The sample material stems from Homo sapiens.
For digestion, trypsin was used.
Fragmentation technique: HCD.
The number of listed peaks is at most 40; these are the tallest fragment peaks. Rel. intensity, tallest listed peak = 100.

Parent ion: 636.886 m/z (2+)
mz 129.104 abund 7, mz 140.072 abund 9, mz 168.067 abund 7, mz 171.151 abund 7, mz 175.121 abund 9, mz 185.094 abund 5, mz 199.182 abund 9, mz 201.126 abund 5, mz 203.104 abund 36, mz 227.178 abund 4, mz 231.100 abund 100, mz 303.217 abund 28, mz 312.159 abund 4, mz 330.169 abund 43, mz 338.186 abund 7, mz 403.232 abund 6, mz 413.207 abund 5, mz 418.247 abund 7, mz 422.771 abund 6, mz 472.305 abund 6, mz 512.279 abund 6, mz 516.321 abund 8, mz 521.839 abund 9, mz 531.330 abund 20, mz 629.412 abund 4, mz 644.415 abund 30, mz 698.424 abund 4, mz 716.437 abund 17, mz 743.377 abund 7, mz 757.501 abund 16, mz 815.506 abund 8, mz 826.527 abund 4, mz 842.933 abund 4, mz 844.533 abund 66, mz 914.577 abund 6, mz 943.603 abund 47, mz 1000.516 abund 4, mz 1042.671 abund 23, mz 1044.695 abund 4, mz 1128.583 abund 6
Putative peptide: TEVVSLLLDRK
Confidence in the match: 99%
PTMs: none; Theoretical neutral mass: 1271.7449 Da; Observed mass: 1271.757 Da; Residues whose order the peaks leave open: T1-E2, R10-K11
Peak labels:
y1-18 129.104
int LL-28 199.182
int SL 201.126
a2 203.104
int LL 227.178
b2 231.100
y2 303.217
b3-18 312.159
b3 330.169
y3 418.247
y7(2+) 422.771
y8(2+) 472.305
y9(2+) 521.839
y4 531.330
y5 644.415
y6 757.501
y7-18 826.527
y7 844.533
y8 943.603
y9 1042.671